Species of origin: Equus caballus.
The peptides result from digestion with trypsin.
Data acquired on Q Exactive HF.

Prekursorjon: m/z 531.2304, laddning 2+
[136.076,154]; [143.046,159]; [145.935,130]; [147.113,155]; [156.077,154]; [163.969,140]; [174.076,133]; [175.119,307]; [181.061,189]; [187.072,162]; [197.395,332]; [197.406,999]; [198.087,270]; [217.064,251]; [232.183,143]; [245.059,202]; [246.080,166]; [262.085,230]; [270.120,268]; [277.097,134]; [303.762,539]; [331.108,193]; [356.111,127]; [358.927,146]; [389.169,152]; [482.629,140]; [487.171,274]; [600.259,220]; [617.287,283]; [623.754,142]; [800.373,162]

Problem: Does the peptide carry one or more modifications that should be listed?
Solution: Modified: yes (oxidation on M1 and carbamidomethylation on C7).

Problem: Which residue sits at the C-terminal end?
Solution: The residue is asparagine (N).

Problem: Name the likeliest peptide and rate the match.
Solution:
1. M(ox)NSLLGC(cam)HN (almost certain)

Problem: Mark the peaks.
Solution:
198.087 → b2-CH4SO
245.059 → b2-NH3
262.085 → b2
270.120 → y2
331.108 → b3-H2O
487.171 → y4
600.259 → y5
800.373 → y7